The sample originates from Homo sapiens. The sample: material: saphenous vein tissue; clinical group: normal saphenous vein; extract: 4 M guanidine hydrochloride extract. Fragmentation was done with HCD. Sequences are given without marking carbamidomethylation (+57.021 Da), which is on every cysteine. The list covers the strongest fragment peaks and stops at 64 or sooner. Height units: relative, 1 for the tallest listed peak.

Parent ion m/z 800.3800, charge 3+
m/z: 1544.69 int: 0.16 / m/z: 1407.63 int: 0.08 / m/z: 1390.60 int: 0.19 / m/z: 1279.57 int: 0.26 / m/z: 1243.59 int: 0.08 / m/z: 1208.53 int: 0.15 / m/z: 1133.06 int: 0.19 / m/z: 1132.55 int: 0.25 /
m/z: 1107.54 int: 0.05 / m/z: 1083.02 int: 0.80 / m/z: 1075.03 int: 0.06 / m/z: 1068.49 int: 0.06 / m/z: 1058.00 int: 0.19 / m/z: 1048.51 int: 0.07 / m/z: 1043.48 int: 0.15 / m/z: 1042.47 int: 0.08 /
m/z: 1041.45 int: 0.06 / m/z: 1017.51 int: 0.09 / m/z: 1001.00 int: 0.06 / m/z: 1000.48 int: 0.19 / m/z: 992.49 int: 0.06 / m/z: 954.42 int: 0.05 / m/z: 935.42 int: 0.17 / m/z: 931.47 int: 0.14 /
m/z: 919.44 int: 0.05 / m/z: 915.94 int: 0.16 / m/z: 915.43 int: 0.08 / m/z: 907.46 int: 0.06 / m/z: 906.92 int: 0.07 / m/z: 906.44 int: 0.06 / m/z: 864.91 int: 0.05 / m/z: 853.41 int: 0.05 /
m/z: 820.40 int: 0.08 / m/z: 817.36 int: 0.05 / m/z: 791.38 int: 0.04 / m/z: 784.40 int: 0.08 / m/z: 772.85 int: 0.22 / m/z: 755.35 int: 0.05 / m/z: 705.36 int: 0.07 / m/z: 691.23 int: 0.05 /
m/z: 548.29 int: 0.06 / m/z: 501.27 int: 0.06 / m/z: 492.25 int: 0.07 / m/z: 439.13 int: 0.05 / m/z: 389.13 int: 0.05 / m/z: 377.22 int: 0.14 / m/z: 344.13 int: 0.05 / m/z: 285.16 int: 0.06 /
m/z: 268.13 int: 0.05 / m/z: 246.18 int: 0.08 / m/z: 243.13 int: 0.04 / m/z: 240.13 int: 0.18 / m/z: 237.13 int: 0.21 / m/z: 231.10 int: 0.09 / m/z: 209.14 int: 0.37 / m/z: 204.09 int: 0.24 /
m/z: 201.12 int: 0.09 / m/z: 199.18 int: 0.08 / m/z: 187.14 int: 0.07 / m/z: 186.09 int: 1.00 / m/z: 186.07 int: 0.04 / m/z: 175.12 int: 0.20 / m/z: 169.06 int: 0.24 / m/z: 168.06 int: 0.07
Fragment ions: 169.06 = b2-NH3, 186.09 = b2, 246.18 = y2, 268.13 = b3-NH3, 285.16 = b3, 377.22 = y3, 492.25 = y4, 705.36 = y6, 772.85 = y13 2+, 820.40 = y7, 864.91 = y15 2+, 906.92 = y16-NH3 2+, 915.43 = y16 2+, 915.94 = y16 2+ isotope, 935.42 = y8, 1000.48 = y18 2+, 1048.51 = y9, 1058.00 = y19 2+, 1068.49 = b20-H2O 2+, 1107.54 = y20 2+, 1208.53 = y10, 1279.57 = y11, 1390.60 = y12-NH3, 1407.63 = y12, 1544.69 = y13
Possible sequences:
- ANVDGLTALHQACIDDNVDMVK (high)
Modified residues: only the fixed ones; Mass error: -3.1 ppm; Intensity explained: 47%; From protein: Protein phosphatase 1 regulatory subunit 12A (PPP1R12A, O14974); Organism: Homo sapiens; Neutral mass: 2398.118 Da; Order not fixed by the main ion series: A1-N2, G5-L6, A8-L9, N17-V18, V21-K22